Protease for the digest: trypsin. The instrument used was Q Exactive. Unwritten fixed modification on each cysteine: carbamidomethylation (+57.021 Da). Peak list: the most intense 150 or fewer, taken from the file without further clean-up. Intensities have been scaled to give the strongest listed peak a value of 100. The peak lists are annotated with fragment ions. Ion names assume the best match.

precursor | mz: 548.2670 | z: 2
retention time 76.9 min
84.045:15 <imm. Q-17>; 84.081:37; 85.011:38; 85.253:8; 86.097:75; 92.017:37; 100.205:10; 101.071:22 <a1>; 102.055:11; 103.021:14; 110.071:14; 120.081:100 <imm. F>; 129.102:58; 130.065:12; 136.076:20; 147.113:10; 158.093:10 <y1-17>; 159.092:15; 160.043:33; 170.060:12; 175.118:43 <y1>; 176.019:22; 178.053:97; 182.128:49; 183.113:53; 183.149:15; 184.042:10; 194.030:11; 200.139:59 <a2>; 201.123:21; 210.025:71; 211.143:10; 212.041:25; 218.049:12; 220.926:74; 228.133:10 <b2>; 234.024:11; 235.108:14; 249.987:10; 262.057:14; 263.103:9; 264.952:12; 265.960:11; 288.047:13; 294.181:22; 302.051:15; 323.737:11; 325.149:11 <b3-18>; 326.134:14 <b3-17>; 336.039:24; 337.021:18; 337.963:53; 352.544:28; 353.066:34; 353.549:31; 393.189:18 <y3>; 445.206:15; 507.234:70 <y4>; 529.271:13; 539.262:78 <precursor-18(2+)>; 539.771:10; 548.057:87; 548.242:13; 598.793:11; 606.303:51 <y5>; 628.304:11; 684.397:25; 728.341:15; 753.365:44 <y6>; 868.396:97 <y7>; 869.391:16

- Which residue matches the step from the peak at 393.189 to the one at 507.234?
  gap=114.045; residue=asparagine (N); residue mass=114.043

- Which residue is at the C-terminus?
  Arginine, R.

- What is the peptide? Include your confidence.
  QVDFVNSMR
Estimated probability: 0.99

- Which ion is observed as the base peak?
  The identity of the m/z 120.081 peak is imm. F: the immonium ion of phenylalanine.

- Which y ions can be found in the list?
  y1, y3, y4, y5, y6 and y7.

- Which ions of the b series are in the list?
  b2.

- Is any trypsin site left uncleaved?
  Missed sites: 0.